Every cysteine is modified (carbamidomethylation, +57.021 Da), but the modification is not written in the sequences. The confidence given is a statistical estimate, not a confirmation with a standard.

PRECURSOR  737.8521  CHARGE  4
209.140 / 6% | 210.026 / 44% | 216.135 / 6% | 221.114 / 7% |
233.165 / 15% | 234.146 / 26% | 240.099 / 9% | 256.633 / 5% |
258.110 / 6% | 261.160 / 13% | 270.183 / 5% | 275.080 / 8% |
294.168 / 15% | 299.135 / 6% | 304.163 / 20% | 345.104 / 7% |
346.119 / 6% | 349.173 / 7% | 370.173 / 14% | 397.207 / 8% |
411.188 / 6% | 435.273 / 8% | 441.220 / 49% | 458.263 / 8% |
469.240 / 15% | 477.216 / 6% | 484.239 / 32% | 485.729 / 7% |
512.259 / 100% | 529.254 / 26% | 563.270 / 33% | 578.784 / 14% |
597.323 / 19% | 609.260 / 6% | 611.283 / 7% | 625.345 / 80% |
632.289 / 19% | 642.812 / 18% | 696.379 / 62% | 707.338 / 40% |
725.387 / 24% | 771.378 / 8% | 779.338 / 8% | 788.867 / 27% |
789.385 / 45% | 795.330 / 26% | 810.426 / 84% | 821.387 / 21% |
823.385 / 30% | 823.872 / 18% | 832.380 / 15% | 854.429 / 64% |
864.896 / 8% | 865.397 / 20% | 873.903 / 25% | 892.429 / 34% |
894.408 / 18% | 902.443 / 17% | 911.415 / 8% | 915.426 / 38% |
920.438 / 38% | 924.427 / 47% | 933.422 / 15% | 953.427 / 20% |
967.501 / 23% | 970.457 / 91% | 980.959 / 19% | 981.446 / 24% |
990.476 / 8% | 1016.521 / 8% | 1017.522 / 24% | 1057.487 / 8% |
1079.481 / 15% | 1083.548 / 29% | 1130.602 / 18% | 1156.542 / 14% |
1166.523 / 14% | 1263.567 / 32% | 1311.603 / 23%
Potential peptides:
1. HRGPDSNGVHVQEYSTTLCNALAHER | confident, 99%
Calculated mass: 2947.3743 Da | Mass error: +1.7 ppm | Matched intensity: 56% | Bonds covered: 18 of 25 | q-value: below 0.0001 | Residues the ladder does not order: H1-R2, G3-D5, S6-G8, E25-R26
Assignments:
221.114,y(3)++
240.099,internal QE-H2O
256.633,y(4)++
258.110,internal QE
275.080,internal CN
294.168,b(2)
304.163,y(2)
346.119,internal CNA
397.207,y(7)-NH3++
411.188,b(8)++
441.220,y(3)
477.216,y(8)-NH3++
485.729,y(8)++
512.259,y(4)
529.254,b(10)++
563.270,b(5)
578.784,b(11)++
625.345,y(5)
632.289,b(6)-H2O
642.812,b(12)++
696.379,y(6)
707.338,b(13)++
788.867,b(14)++
810.426,y(7)
823.385,b(15)-H2O++
823.872,b(15)-NH3++
832.380,b(15)++
873.903,b(16)-H2O++
920.438,b(9)
924.427,b(17)-H2O++
933.422,b(17)++
953.427,y(8)-NH3
970.457,y(8)
980.959,b(18)-H2O++
1057.487,b(10)
1083.548,y(9)

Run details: In terms of species, the sample is from Toxoplasma gondii RH. Experimental condition: strain: RH; material: tachyzoites (purified from human foreskin fibroblasts); treatment: biotin 160 µM; time: 18 h; medium: D10 medium on human foreskin fibroblasts; extract: streptavidin pull-down of biotinylated proteins, on-bead trypsin digest. Protease for the digest: trypsin. The mass spectrometer used for acquisition was Q Exactive.